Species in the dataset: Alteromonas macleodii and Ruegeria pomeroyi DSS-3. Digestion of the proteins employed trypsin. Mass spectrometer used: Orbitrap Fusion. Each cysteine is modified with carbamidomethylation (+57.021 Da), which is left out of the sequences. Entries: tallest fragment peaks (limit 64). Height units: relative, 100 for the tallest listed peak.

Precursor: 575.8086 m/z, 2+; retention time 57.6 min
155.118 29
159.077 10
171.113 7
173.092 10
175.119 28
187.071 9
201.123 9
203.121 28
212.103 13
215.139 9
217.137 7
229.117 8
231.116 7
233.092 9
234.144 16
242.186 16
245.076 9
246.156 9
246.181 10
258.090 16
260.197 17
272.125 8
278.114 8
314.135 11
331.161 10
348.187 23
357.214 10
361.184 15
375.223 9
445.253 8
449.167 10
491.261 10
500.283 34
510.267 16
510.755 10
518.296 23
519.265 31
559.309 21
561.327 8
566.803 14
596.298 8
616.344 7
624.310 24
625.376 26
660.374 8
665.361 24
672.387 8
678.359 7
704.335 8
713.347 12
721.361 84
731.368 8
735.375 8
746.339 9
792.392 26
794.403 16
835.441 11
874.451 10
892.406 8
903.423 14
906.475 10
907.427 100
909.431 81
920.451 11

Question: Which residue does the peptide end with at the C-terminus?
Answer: It is lysine (K).

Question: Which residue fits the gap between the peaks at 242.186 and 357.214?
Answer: The distance between the peaks is 115.028, which fits the residue mass of aspartate (D), 115.027.

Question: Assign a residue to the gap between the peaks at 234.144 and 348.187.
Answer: A difference of 114.043 is observed; it matches asparagine (N), residue mass 114.043.

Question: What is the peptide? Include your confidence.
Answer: LKDEFGLNSK
Certainty: confident, 99%

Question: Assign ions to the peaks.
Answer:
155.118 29 unknown
159.077 10 unknown
171.113 7 unknown
173.092 10 unknown
175.119 28 unknown
187.071 9 unknown
201.123 9 unknown
203.121 28 unknown
212.103 13 unknown
215.139 9 unknown
217.137 7 unknown
229.117 8 unknown
231.116 7 unknown
233.092 9 unknown
234.144 16 y2
242.186 16 b2
245.076 9 unknown
246.156 9 unknown
246.181 10 unknown
258.090 16 unknown
260.197 17 unknown
272.125 8 unknown
278.114 8 unknown
314.135 11 unknown
331.161 10 y3-NH3
348.187 23 y3
357.214 10 b3
361.184 15 unknown
375.223 9 unknown
445.253 8 unknown
449.167 10 internal DEFG
491.261 10 unknown
500.283 34 y5-H2O
510.267 16 unknown
510.755 10 y9-NH3++
518.296 23 y5
519.265 31 y9++
559.309 21 unknown
561.327 8 unknown
566.803 14 precursor-H2O++
596.298 8 unknown
616.344 7 unknown
624.310 24 unknown
625.376 26 unknown
660.374 8 unknown
665.361 24 y6
672.387 8 unknown
678.359 7 unknown
704.335 8 unknown
713.347 12 unknown
721.361 84 unknown
731.368 8 unknown
735.375 8 unknown
746.339 9 unknown
792.392 26 unknown
794.403 16 y7
835.441 11 unknown
874.451 10 unknown
892.406 8 y8-NH3
903.423 14 unknown
906.475 10 unknown
907.427 100 unknown
909.431 81 y8
920.451 11 unknown
Apparently also in the isolation window: VMQACSVDLK, 2+, precursor 575.78. Ions: 231.116 b2, 260.197 y2, 375.223 y3, 561.327 y5, 792.392 y7, 920.451 y8